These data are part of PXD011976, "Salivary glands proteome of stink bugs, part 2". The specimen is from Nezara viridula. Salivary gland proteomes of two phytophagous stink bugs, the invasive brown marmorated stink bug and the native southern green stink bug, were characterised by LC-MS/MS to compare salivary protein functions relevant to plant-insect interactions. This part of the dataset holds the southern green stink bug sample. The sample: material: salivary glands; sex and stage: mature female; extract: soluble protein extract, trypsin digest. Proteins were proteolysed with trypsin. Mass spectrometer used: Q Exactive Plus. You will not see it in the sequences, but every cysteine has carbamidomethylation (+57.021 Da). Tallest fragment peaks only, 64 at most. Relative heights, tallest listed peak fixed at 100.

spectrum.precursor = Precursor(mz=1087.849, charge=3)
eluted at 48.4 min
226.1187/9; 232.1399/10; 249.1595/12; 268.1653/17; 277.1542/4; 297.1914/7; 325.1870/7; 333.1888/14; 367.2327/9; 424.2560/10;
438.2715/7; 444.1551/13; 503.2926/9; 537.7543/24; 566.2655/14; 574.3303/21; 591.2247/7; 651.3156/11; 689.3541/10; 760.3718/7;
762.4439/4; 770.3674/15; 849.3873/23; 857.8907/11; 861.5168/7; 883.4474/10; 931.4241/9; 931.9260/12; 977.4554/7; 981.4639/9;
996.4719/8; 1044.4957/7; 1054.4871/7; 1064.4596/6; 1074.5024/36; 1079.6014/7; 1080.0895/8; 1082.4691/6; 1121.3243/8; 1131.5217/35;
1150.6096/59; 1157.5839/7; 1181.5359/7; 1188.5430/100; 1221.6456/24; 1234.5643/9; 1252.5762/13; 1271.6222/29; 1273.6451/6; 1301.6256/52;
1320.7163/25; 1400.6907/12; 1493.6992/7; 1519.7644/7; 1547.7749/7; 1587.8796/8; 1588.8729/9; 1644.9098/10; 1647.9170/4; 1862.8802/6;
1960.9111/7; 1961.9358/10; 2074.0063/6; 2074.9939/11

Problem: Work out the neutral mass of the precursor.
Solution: (m/z − 1.00728) × 3 = 3260.525 Da.

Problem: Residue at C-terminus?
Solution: Arginine, i.e. R.

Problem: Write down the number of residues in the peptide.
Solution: The peptide has 30 residues.

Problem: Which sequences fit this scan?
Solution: YLDSDTIVHINPCGEFVLGGPQCDAGLTGR
Conf.: confident, 99%

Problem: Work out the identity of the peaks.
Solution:
232.1399: y2
333.1888: y3
503.2926: y5
574.3303: y6
689.3541: y7
849.3873: y8
977.4554: y9
1074.5024: y10
537.7543: y10++
1131.5217: y11
566.2655: y11++
1188.5430: y12
1301.6256: y13
651.3156: y13++
1400.6907: y14
1547.7749: y15
277.1542: b2
1044.4957: b9
1157.5839: b10
1271.6222: b11
857.8907: b15++
931.4241: b16++
1960.9111: b17
2074.0063: b18
249.1595: a2
226.1187: internal PQ
325.1870: internal INP
444.1551: internal PCGE
591.2247: internal PCGEF
931.9260: b16++ iso1
2074.9939: b18 iso1

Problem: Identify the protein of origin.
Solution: S-adenosylmethionine synthase (NEZAVI_LOCUS13976, A0A9P0HQL7), residues 243 to 272.